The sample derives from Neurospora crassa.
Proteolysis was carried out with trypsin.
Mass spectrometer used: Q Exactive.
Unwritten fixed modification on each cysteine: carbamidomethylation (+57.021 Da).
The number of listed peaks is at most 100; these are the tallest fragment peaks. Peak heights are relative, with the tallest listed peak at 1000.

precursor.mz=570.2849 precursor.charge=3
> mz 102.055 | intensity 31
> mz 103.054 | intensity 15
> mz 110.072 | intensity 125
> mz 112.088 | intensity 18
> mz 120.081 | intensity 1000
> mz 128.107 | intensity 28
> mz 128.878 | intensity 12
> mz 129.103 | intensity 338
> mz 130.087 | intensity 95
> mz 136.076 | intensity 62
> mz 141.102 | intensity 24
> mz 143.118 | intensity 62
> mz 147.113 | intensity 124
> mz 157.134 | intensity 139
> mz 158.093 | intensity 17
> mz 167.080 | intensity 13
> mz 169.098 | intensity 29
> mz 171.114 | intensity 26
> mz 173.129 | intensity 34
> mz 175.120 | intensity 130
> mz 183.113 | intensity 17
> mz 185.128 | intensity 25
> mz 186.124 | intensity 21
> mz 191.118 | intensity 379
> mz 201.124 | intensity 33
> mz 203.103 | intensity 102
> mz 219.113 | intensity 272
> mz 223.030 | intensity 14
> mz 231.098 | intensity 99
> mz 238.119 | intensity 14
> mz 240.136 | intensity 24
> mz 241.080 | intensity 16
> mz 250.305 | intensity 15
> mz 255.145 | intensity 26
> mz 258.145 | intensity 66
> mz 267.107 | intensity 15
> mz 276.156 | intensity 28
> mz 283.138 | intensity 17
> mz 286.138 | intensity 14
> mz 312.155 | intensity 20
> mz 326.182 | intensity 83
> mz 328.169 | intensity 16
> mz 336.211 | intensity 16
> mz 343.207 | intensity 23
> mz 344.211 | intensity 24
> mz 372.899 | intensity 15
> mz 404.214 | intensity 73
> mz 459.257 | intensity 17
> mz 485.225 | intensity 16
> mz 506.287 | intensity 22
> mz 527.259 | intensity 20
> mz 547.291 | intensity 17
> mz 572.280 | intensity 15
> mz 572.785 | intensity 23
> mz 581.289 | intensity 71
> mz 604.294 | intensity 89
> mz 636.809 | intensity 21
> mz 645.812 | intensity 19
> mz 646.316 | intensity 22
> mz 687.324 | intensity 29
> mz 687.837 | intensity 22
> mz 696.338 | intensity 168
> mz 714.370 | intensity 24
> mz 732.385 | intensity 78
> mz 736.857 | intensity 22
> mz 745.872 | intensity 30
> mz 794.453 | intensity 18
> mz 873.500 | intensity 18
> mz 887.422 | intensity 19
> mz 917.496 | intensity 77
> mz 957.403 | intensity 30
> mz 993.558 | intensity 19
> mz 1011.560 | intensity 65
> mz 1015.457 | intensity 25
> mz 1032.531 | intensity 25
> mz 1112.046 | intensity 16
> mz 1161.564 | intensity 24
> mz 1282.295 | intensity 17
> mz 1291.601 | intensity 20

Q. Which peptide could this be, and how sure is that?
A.
- FAVTEEDGKKAEGAEK (confident)

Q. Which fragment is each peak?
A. [(102.06, "E immonium"), (120.08, "F immonium"), (129.10, "y1-H2O+"), (130.09, "y1-NH3+"), (143.12, "int(AV-CO)"), (147.11, "y1+"), (171.11, "int(AV)"), (173.13, "int(VT-CO)"), (183.11, "int(VT-H2O)"), (186.12, "int(GK)"), (191.12, "a2+"), (201.12, "int(VT)"), (203.10, "int(TE-CO)"), (219.11, "b2+"), (231.10, "int(TE)"), (258.15, "y2-H2O+"), (276.16, "y2+"), (404.21, "y4+"), (459.26, "y9++"), (572.28, "y11-H2O++"), (572.79, "y11-NH3++"), (581.29, "y11++"), (604.29, "y6+"), (636.81, "y12-H2O++"), (645.81, "y12++"), (646.32, "y12++ isotope"), (687.32, "y13-H2O++"), (696.34, "y13++"), (714.37, "y7-H2O+"), (732.39, "y7+"), (736.86, "y14-H2O++"), (745.87, "y14++"), (917.50, "y9+"), (1032.53, "y10+"), (1161.56, "y11+")]

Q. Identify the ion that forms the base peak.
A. The signal at m/z 120.081 corresponds to F immonium, namely the immonium ion of phenylalanine.

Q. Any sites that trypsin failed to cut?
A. The chain stayed uncut after K9 and K10, which makes 2.

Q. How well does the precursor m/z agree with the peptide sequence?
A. Error in ppm: +0.8 (calculated m/z 570.2845).

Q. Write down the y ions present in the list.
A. y1, y2, y4, y6, y7, y9, y10, y11, y12, y13 and y14.